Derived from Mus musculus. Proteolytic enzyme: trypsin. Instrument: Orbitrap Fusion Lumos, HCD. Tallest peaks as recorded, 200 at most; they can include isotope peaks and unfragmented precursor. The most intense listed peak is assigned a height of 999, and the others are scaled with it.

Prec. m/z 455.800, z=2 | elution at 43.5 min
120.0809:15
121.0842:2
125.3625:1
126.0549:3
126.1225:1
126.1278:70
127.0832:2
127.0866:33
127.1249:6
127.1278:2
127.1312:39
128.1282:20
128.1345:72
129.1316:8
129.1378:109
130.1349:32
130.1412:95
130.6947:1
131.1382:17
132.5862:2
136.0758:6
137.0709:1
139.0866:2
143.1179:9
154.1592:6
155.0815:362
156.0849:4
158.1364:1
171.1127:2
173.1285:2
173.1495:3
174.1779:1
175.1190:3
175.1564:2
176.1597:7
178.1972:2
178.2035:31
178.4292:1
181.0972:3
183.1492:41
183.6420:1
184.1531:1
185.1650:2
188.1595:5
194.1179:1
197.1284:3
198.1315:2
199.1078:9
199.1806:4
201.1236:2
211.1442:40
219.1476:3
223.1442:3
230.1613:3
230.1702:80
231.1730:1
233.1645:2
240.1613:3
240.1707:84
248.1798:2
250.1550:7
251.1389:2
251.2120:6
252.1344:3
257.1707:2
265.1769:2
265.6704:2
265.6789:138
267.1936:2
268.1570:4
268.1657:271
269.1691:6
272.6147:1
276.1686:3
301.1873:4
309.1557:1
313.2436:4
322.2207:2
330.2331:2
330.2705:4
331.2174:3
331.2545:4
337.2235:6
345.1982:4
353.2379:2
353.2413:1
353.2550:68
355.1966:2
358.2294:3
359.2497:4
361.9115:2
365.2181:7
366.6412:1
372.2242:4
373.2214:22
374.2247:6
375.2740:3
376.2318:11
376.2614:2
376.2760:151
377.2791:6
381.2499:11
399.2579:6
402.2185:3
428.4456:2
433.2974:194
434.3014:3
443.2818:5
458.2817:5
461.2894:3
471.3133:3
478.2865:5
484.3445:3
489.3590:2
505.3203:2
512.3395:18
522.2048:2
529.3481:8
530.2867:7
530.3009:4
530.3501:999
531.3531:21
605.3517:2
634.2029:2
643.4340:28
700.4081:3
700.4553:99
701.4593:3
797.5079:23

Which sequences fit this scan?
1) IPGLPGK[TMT6plex] (confident, 98%)

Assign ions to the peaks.
376.2760 y1 | 433.2974 y2 | 530.3501 y3 | 643.4340 y4 | 322.2207 y4(2+) | 700.4553 y5 | 797.5079 y6 | 399.2579 y6(2+) | 211.1442 b2 | 268.1657 b3 | 381.2499 b4 | 359.2497 y1-17 | 512.3395 y3-18 | 250.1550 b3-18 | 183.1492 a2 | 240.1707 a3 | 353.2550 a4 | 127.0866 int. PG-28 | 143.1179 int. GL-28 | 155.0815 int. PG | 171.1127 int. GL | 365.2181 int. PGLP | 230.1702 cleaved tag | 126.1225 reporter | 126.1278 reporter | 127.1249 reporter | 127.1278 reporter | 127.1312 reporter | 128.1282 reporter | 128.1345 reporter | 129.1316 reporter | 129.1378 reporter | 130.1349 reporter | 130.1412 reporter | 131.1382 reporter | 156.0849 int. PG+i | 184.1531 a2+i | 231.1730 cleaved tag+i | 269.1691 b3+i | 377.2791 y1+i | 434.3014 y2+i | 531.3531 y3+i | 701.4593 y5+i

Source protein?
Cytochrome P450 2D10 (Cyp2d10, P24456), residues 236 to 242 (not unique: other genes encoding it, 4).

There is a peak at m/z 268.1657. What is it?
The identity of the m/z 268.1657 peak is b3: the first 3 residues (IPG), charge 1+.